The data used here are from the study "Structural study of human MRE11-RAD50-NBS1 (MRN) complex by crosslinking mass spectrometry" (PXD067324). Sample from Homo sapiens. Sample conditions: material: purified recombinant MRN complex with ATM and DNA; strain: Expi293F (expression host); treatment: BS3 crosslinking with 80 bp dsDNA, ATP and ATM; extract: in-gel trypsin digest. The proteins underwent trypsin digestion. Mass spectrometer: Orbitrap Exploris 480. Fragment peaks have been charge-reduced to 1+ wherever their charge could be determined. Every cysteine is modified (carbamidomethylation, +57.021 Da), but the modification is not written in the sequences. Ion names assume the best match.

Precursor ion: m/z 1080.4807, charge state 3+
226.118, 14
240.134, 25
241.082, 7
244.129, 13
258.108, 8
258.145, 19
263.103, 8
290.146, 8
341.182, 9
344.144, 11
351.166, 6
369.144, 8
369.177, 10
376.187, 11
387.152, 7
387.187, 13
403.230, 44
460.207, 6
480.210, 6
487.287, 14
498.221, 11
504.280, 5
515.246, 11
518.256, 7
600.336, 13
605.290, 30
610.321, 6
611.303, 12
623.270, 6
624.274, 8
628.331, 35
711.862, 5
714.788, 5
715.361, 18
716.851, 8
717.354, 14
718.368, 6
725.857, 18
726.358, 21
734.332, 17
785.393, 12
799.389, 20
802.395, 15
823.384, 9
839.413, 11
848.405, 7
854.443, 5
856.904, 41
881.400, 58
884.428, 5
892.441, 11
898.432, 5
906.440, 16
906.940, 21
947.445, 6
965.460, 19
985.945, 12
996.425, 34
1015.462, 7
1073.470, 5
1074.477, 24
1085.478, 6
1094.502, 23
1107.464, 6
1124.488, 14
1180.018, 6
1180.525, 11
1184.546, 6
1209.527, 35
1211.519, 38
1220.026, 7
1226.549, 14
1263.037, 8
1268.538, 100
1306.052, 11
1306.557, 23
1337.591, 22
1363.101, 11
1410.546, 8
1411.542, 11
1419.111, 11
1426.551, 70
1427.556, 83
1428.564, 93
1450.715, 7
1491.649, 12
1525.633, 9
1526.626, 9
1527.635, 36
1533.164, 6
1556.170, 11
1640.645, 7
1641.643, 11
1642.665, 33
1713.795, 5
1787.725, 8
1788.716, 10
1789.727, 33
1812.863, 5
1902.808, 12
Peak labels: 1268.538 y11; 1428.564 y12; 881.400 y7; 403.230 y3; 856.904 b14^2; 1211.519 y10; 1527.635 y13; 1209.527 b10; 628.331 b5; 996.425 y8; 1642.665 y14; 1789.727 y15; 605.290 y5; 240.134 b2-H2O; 1074.477 p-H2O^3; 1094.502 b9; 1306.557 y22^2; 726.358 b12^2 13C; 906.940 b15^2 13C; 799.389 b13^2; 965.460 b8; 258.145 b2; 715.361 b6; 725.857 b12^2; 734.332 y6; 906.440 b15^2; 802.395 b7; 1124.488 y9; 717.354 b12-H2O^2 13C; 244.129 internal-DK; 600.336 a5; 387.187 b3; 1491.649 y25^2; 611.303 b5-NH3; 1902.808 y16; 1556.170 y26^2; 344.144 internal-DLD; 498.221 b4-NH3; 1419.111 b24^2; 1363.101 y23^2; 1180.525 b20^2 13C; 1411.542 y12-NH3; 515.246 b4; 376.187 internal-LFD; 369.177 b3-H2O; 258.108 internal-EQ; 290.146 y2; 716.851 b12-H2O^2; 1410.546 y12-H2O; 263.103 internal-FD; 1263.037 y21^2; 1450.715 b12; 387.152 internal-EEQ; 518.256 y4; 1107.464 y9-NH3; 610.321 b5-H2O; 1533.164 b26^2; 1180.018 b20^2; 947.445 b8-H2O; 504.280 internal-DKLF; 1073.470 y18^2; 714.788 y12^2
Proposed peptide: KEEQLSSYEDKLFDVCGSQDFESDLDR
Estimated probability: 99%
PTMs: only the fixed ones; Theoretical neutral mass: 3238.4248 Da; Intensity explained: 73%; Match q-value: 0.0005; Protein: DNA repair protein RAD50 (RAD50, Q92878); Location: 618-644